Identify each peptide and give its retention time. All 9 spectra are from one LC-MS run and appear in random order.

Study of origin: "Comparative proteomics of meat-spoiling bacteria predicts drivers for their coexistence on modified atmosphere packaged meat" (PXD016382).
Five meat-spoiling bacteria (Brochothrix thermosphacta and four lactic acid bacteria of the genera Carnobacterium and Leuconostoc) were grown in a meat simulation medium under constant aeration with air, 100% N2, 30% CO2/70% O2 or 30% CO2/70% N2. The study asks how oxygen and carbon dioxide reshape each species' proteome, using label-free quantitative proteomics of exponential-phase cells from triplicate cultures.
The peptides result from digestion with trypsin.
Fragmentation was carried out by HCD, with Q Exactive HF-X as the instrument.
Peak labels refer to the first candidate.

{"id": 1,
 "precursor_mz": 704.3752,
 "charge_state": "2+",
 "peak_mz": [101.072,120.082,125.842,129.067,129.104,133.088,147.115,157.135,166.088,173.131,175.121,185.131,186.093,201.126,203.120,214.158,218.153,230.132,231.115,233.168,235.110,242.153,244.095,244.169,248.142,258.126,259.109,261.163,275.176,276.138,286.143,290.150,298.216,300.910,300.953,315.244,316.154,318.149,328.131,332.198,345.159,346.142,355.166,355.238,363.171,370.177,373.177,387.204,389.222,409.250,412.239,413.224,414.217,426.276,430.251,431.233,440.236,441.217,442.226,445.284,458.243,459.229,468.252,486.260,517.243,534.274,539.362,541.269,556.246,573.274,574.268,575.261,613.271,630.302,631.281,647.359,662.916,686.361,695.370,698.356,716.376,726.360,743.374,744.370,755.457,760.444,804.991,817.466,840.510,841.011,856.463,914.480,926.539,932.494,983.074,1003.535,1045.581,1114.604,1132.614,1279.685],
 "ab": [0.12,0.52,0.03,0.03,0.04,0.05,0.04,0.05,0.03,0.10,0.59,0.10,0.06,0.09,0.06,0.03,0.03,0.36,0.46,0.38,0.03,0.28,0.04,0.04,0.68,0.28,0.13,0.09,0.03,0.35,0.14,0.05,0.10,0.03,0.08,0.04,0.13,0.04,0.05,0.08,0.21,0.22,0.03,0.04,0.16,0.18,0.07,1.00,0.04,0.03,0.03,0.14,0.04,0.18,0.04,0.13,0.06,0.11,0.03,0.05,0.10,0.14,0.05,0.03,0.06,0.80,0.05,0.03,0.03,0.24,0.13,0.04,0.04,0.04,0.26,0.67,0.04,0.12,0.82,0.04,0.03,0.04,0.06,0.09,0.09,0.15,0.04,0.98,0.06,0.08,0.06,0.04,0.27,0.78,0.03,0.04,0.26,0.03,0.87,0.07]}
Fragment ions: 175.121 [y1 +R] | 290.150 [y2 +D] | 387.204 [y3 +P] | 534.274 [y4 +F] | 647.359 [y5 +L] | 760.444 [y6 +L] | 817.466 [y7 +G] | 932.494 [y8 +D] | 1045.581 [y9 +L] | 1132.614 [y10 +S] | 1279.685 [y11 +F] | 276.138 [b2 +QF] | 363.171 [b3 +S] | 370.177 [y3-NH3] | 517.243 [y4-NH3] | 914.480 [y8-H2O] | 1114.604 [y10-H2O] | 258.126 [b2-H2O] | 259.109 [b2-NH3] | 345.159 [b3-H2O] | 346.142 [b3-NH3] | 458.243 [b4-H2O] | 459.229 [b4-NH3] | 573.274 [b5-H2O] | 630.302 [b6-H2O] | 631.281 [b6-NH3] | 743.374 [b7-H2O] | 744.370 [b7-NH3] | 856.463 [b8-H2O] | 1003.535 [b9-H2O] | 101.072 [a1] | 248.142 [a2] | 695.370 [precursor-H2O²⁺] | 173.131 [internal SL-CO] | 201.126 [internal SL] | 233.168 [internal LF-CO] | 235.110 [internal FS] | 261.163 [internal LF] | 286.143 [internal LDG] | 316.154 [internal SLD] | 373.177 [internal SLDG] | 120.082 [imm. F]
Peptide matches: {"QFSLDGLLFPDR": "99%"}
Recorded at 63.2 min

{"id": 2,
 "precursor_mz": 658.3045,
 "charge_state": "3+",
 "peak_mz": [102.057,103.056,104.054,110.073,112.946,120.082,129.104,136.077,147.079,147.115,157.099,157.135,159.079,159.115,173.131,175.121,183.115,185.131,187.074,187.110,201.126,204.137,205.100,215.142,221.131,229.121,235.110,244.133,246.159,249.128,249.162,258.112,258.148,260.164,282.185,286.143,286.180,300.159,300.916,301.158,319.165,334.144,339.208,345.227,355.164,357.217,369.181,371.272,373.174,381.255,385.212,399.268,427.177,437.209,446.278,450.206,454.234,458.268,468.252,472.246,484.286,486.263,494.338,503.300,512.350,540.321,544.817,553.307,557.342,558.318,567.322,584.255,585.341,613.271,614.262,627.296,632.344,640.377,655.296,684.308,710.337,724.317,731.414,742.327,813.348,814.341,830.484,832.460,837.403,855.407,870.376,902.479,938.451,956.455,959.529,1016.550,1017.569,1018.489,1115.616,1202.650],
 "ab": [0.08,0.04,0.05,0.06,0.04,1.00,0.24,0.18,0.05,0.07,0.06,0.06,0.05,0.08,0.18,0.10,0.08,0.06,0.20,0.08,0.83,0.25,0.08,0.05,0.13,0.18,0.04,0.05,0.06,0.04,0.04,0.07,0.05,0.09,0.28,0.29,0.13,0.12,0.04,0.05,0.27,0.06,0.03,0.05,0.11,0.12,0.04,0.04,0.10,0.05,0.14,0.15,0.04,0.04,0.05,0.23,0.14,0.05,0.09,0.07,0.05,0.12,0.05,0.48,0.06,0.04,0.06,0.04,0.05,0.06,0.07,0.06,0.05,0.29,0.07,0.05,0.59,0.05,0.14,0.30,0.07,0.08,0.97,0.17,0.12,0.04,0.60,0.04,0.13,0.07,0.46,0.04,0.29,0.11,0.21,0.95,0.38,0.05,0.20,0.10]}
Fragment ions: 147.115 [y1 +K] | 204.137 [y2 +G] | 319.165 [y3 +D] | 450.206 [y4 +M] | 613.271 [y5 +Y] | 684.308 [y6 +A] | 813.348 [y7 +E] | 870.376 [y8 +G] | 229.121 [b2 +DI] | 584.255 [b5 +MSH] | 655.296 [b6 +A] | 742.327 [b7 +S] | 855.407 [b8 +L] | 956.455 [b9 +T] | 129.104 [y1-H2O] | 187.110 [y2-NH3] | 301.158 [y3-H2O] | 334.144 [y6-NH3²⁺] | 427.177 [y8-NH3²⁺] | 724.317 [b7-H2O] | 837.403 [b8-H2O] | 938.451 [b9-H2O] | 201.126 [a2] | 627.296 [a6] | 258.112 [internal GEA] | 102.057 [imm. E] | 104.054 [imm. M] | 110.073 [imm. H] | 120.082 [imm. F] | 136.077 [imm. Y]
Peptide matches: {"DIMSHASLTFGEAYMDGK": "99%"}
Probably mixed in: LSVGEVVEGTVAR (2+), giving 175.121 [y1] | 246.159 [y2] | 345.227 [y3] | 357.217 [b4] | 446.278 [y4] | 486.263 [b5] | 503.300 [y5] | 632.344 [y6] | 731.414 [y7] | 830.484 [y8] | 959.529 [y9] | 1016.550 [y10] | 1115.616 [y11] | 1202.650 [y12]
Recorded at 52.9 min

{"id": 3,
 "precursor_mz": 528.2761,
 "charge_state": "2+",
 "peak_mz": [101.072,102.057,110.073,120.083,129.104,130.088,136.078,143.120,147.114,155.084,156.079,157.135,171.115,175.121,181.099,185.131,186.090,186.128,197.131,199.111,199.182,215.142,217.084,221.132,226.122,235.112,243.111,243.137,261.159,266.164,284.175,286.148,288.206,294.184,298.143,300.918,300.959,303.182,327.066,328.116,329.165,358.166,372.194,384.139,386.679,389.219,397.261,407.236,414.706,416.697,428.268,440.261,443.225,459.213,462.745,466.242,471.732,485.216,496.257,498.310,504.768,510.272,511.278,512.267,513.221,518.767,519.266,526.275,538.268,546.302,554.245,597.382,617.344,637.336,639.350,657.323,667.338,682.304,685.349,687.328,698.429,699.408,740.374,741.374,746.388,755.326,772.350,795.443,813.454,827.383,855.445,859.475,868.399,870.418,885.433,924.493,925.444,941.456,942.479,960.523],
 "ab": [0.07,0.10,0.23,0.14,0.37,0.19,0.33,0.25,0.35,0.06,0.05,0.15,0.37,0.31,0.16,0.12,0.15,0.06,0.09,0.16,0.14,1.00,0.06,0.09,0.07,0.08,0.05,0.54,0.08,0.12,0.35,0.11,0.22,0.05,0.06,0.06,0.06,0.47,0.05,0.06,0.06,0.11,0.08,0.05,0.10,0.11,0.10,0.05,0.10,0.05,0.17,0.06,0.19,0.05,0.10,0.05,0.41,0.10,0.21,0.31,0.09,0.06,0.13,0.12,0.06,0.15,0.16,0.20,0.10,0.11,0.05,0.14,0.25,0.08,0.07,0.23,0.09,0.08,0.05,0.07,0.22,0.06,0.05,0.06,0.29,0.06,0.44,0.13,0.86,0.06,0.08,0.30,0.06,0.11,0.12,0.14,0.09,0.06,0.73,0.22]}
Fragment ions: 147.114 [y1 +K] | 261.159 [y2 +N] | 389.219 [y3 +Q] | 526.275 [y4 +H] | 657.323 [y5 +M] | 329.165 [y5²⁺] | 772.350 [y6 +D] | 386.679 [y6²⁺] | 885.433 [y7 +I] | 443.225 [y7²⁺] | 471.732 [y8²⁺ +G] | 171.115 [b2 +IG] | 667.338 [b6] | 129.104 [y1-H2O] | 130.088 [y1-NH3] | 372.194 [y3-NH3] | 755.326 [y6-NH3] | 143.120 [a2] | 519.266 [precursor-H2O²⁺] | 384.139 [internal DMH] | 101.072 [imm. Q] | 110.073 [imm. H]
Peptide matches: {"IGIDMHQNK": "99%"}
Probably mixed in: LEDTVTLHK (2+), giving 243.137 [b2] | 284.175 [y2] | 358.166 [b3] | 397.261 [y3] | 459.213 [b4] | 498.310 [y4] | 597.382 [y5] | 698.429 [y6] | 813.454 [y7]
Recorded at 31.9 min

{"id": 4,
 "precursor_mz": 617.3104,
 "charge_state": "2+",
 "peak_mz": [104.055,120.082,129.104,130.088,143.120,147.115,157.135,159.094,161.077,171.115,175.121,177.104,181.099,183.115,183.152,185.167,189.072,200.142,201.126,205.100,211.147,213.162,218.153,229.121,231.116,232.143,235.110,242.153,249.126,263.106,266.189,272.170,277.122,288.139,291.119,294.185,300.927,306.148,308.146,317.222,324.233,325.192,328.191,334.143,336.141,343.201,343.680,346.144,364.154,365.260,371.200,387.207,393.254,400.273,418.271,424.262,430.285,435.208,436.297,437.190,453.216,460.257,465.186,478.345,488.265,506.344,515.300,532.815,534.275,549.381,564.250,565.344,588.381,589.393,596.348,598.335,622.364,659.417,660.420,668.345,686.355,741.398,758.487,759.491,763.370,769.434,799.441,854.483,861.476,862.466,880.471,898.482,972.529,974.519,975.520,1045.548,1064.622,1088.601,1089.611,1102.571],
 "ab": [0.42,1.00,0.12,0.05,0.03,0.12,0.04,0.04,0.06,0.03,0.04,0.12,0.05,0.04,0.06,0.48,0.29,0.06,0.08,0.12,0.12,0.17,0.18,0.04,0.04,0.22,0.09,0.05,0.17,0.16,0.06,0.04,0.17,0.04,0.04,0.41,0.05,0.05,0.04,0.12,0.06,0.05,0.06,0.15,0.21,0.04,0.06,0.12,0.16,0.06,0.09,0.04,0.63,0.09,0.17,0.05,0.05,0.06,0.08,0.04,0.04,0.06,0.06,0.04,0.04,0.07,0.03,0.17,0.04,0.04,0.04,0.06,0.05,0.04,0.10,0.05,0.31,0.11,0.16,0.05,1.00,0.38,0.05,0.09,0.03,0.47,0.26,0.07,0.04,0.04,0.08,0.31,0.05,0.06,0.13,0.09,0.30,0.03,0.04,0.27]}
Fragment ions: 147.115 [y1 +K] | 218.153 [y2 +A] | 317.222 [y3 +V] | 418.271 [y4 +T] | 565.344 [y5 +F] | 622.364 [y6 +G] | 769.434 [y7 +F] | 898.482 [y8 +E] | 1045.548 [y9 +F] | 1102.571 [y10 +G] | 189.072 [b2 +MG] | 336.141 [b3 +F] | 465.186 [b4 +E] | 129.104 [y1-H2O] | 130.088 [y1-NH3] | 200.142 [y2-H2O] | 201.126 [y2-NH3] | 880.471 [y8-H2O] | 161.077 [a2] | 308.146 [a3] | 437.190 [a4] | 288.139 [internal GFT-H2O] | 306.148 [internal GFT] | 334.143 [internal GFE] | 453.216 [internal FGFT] | 104.055 [imm. M] | 120.082 [imm. F]
Peptide matches: {"MGFEFGFTVAK": "99%"}
Recorded at 57.5 min

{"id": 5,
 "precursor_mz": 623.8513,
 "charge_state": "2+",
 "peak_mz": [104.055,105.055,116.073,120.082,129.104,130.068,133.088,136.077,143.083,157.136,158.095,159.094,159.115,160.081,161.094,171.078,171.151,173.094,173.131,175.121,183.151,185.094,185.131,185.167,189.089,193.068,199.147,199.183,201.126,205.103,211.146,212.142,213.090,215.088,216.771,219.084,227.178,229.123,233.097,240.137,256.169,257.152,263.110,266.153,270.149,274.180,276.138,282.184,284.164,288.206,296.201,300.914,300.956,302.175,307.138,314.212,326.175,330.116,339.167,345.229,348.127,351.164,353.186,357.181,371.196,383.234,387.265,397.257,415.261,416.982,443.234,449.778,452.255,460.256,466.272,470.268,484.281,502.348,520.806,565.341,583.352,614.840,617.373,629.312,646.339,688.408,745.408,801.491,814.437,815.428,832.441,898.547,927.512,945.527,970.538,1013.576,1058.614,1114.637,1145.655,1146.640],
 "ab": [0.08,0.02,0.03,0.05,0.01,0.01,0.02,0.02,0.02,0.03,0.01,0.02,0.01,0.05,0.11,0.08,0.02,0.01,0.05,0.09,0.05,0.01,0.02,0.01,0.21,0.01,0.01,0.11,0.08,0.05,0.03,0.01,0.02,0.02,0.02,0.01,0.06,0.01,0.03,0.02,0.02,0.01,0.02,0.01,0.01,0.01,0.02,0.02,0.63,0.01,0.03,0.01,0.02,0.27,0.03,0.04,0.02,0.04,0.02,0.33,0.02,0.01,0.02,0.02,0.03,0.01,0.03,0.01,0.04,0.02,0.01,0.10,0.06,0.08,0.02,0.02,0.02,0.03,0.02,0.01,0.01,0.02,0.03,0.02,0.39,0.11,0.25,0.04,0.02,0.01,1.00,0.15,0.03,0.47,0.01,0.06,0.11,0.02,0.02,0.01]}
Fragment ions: 175.121 [y1 +R] | 288.206 [y2 +L] | 345.229 [y3 +G] | 460.256 [y4 +D] | 646.339 [y5 +W] | 745.408 [y6 +V] | 832.441 [y7 +S] | 945.527 [y8 +L] | 1058.614 [y9 +L] | 1145.655 [y10 +S] | 189.089 [b2 +TS] | 302.175 [b3 +L] | 415.261 [b4 +L] | 158.095 [y1-NH3] | 443.234 [y4-NH3] | 629.312 [y5-NH3] | 814.437 [y7-H2O] | 927.512 [y8-H2O] | 520.806 [y9-H2O²⁺] | 171.078 [b2-H2O] | 284.164 [b3-H2O] | 484.281 [b5-H2O] | 583.352 [b6-H2O] | 161.094 [a2] | 274.180 [a3] | 387.265 [a4] | 614.840 [precursor-H2O²⁺] | 173.131 [internal SL-CO] | 199.183 [internal LL-CO] | 201.126 [internal SL] | 227.178 [internal LL] | 296.201 [internal SLL-H2O] | 314.212 [internal SLL] | 159.094 [imm. W]
Peptide matches: {"TSLLSVWDGLR": "99%"}
Recorded at 60.3 min

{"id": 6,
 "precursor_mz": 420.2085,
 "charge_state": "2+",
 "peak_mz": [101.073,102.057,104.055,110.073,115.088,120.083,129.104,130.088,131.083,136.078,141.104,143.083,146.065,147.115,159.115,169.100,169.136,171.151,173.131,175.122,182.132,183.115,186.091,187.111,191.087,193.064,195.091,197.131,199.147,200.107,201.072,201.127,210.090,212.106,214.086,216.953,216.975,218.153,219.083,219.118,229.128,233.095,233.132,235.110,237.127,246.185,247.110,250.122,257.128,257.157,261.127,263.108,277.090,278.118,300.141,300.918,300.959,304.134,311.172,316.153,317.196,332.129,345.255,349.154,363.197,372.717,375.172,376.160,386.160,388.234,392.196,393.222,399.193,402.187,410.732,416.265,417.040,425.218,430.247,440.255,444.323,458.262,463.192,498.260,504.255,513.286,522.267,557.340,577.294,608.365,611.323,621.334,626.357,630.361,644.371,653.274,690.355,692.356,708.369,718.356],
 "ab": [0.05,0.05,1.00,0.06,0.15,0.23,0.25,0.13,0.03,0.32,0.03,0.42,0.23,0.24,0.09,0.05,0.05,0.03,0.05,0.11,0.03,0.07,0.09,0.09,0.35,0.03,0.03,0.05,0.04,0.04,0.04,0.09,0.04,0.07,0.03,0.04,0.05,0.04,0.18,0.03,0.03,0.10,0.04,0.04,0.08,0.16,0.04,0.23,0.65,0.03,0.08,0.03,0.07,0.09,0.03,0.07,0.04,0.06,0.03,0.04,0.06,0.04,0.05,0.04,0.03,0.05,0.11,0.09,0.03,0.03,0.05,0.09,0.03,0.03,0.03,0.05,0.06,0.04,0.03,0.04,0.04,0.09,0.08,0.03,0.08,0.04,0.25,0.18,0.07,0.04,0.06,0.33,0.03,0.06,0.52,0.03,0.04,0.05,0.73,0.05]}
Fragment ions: 147.115 [y1 +K] | 246.185 [y2 +V] | 393.222 [y3 +M[+15.9949]] | 522.267 [y4 +E] | 621.334 [y5 +V] | 311.172 [y5²⁺] | 708.369 [y6 +S] | 219.083 [b2 +MS] | 129.104 [y1-H2O] | 130.088 [y1-NH3] | 504.255 [y4-H2O] | 557.340 [y5-CH4SO] | 644.371 [y6-CH4SO] | 690.355 [y6-H2O] | 201.072 [b2-H2O] | 300.141 [b3-H2O] | 191.087 [a2] | 316.153 [internal SVE] | 376.160 [internal VEM[+15.9949]] | 463.192 [internal SVEM[+15.9949]] | 102.057 [imm. E] | 104.055 [imm. M]
Peptide matches: {"MSVEM[+15.9949]VK": "99%"}
Recorded at 30.6 min

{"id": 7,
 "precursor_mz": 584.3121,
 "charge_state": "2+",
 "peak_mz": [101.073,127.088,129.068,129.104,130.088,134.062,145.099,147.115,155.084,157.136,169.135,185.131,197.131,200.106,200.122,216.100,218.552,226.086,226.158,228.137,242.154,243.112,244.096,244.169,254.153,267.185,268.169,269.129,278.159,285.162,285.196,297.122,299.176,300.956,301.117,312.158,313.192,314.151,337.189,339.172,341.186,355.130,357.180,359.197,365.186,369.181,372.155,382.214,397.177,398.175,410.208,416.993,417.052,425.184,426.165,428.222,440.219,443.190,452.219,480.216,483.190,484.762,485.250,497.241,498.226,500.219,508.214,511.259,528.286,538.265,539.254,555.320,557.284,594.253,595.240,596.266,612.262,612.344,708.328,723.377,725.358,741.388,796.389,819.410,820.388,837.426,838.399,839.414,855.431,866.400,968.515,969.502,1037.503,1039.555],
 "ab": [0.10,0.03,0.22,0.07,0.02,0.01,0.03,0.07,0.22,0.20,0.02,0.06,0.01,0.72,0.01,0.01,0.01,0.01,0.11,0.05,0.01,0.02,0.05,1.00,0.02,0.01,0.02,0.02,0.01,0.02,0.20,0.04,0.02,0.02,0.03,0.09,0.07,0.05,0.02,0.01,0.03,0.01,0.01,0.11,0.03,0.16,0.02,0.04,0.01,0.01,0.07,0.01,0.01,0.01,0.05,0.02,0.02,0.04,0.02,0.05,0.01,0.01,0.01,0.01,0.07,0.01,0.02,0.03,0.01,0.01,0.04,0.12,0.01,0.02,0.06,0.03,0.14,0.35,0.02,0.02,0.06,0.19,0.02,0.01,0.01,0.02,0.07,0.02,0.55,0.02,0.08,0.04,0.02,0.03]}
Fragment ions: 147.115 [y1 +K] | 244.169 [y2 +P] | 359.197 [y3 +D] | 555.320 [y5 +PV] | 612.344 [y6 +G] | 741.388 [y7 +E] | 855.431 [y8 +N] | 428.222 [y8²⁺] | 968.515 [y9 +I] | 484.762 [y9²⁺] | 1039.555 [y10 +A] | 129.068 [b2 +GA] | 200.106 [b3 +A] | 313.192 [b4 +I] | 129.104 [y1-H2O] | 130.088 [y1-NH3] | 226.158 [y2-H2O] | 341.186 [y3-H2O] | 723.377 [y7-H2O] | 837.426 [y8-H2O] | 838.399 [y8-NH3] | 410.208 [b5-NH3] | 538.265 [b6-H2O] | 539.254 [b6-NH3] | 101.073 [a2] | 285.196 [a4] | 127.088 [internal GP-CO] | 155.084 [internal GP] | 157.136 [internal AI-CO] | 169.135 [internal PV-CO] | 185.131 [internal AI] | 197.131 [internal PV] | 216.100 [internal NE-CO] | 226.086 [internal NE-H2O] | 228.137 [internal IN] | 244.096 [internal NE] | 254.153 [internal GPV] | 299.176 [internal AIN] | 301.117 [internal NEG] | 312.158 [internal PVD] | 339.172 [internal INE-H2O] | 357.180 [internal INE] | 369.181 [internal GPVD] | 398.175 [internal NEGP]
Peptide matches: {"GAAINEGPVDPK": "99%"}
Recorded at 32.1 min

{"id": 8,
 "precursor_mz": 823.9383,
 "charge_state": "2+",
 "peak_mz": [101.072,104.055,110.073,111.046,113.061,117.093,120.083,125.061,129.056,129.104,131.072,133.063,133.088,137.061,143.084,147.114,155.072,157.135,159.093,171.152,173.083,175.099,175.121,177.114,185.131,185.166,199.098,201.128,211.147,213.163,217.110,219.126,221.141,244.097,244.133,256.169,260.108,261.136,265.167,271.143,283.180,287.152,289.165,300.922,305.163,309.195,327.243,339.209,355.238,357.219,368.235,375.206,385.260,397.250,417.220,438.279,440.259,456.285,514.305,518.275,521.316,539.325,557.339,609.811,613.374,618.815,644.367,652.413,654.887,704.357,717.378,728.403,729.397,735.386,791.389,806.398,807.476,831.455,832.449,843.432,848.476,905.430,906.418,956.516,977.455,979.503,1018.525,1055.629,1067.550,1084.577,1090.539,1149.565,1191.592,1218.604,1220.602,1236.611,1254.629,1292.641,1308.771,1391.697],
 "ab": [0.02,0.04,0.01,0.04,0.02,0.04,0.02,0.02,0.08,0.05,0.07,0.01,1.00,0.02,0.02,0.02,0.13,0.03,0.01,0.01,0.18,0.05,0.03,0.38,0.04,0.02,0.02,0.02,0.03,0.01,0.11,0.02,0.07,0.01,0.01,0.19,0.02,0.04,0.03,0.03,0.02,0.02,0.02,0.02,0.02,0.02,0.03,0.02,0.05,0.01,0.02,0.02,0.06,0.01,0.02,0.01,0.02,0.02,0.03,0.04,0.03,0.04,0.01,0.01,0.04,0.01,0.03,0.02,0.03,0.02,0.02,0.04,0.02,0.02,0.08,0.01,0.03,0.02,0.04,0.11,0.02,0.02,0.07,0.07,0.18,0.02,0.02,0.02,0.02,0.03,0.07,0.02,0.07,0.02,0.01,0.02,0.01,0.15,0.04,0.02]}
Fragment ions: 175.121 [y1 +R] | 289.165 [y2 +N] | 417.220 [y3 +Q] | 518.275 [y4 +T] | 704.357 [y5 +W] | 791.389 [y6 +S] | 906.418 [y7 +D] | 977.455 [y8 +A] | 1090.539 [y9 +I] | 1191.592 [y10 +T] | 1292.641 [y11 +T] | 1391.697 [y12 +V] | 143.084 [b2 +AA] | 256.169 [b3 +L] | 355.238 [b4 +V] | 456.285 [b5 +T] | 557.339 [b6 +T] | 438.279 [b5-H2O] | 539.325 [b6-H2O] | 652.413 [b7-H2O] | 327.243 [a4] | 101.072 [imm. Q] | 159.093 [imm. W]
Peptide matches: {"AALVTTIADSWTQNR": "99%"}
Recorded at 55.0 min

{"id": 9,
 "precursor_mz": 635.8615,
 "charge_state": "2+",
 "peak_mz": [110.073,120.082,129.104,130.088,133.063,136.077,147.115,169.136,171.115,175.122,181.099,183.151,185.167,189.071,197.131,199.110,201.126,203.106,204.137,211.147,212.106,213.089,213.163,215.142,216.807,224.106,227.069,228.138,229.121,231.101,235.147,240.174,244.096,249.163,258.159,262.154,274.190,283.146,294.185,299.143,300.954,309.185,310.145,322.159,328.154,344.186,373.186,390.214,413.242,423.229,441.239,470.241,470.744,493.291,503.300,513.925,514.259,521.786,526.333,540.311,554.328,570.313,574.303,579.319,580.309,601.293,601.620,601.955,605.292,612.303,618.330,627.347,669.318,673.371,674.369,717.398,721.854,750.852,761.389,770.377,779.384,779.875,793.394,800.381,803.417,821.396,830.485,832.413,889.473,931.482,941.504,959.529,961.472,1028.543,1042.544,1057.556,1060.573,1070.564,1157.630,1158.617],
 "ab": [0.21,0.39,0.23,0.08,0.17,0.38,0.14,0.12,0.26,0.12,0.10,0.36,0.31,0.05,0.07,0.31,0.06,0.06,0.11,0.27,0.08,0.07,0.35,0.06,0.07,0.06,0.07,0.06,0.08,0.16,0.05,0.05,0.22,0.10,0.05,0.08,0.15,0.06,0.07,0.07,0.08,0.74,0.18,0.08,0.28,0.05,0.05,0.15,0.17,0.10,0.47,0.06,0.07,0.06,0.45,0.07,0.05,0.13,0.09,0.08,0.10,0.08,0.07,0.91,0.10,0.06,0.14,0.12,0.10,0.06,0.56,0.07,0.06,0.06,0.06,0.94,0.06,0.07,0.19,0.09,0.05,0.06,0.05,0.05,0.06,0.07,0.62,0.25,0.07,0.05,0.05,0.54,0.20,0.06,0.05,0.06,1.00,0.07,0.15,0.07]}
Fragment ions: 175.122 [y1 +R] | 262.154 [y2 +S] | 390.214 [y3 +Q] | 503.300 [y4 +L] | 618.330 [y5 +D] | 717.398 [y6 +V] | 830.485 [y7 +I] | 959.529 [y8 +E] | 1060.573 [y9 +T] | 1157.630 [y10 +P] | 579.319 [y10²⁺] | 211.147 [b2 +LP] | 441.239 [b4 +TE] | 554.328 [b5 +I] | 373.186 [y3-NH3] | 521.786 [y9-H2O²⁺] | 570.313 [y10-H2O²⁺] | 294.185 [b3-H2O] | 423.229 [b4-H2O] | 183.151 [a2] | 413.242 [a4] | 526.333 [a5] | 627.347 [precursor-NH3²⁺] | 171.115 [internal PT-CO] | 181.099 [internal PT-H2O] | 185.167 [internal IV-CO] | 199.110 [internal PT] | 201.126 [internal DL-CO] | 203.106 [internal TE-CO] | 213.089 [internal TE-H2O] | 213.163 [internal IV] | 229.121 [internal DL] | 231.101 [internal TE] | 310.145 [internal PTE-H2O] | 328.154 [internal PTE] | 344.186 [internal TEI] | 540.311 [internal PTEIV]
Peptide matches: {"LPTEIVDLQSR": "99%"}
Recorded at 48.4 min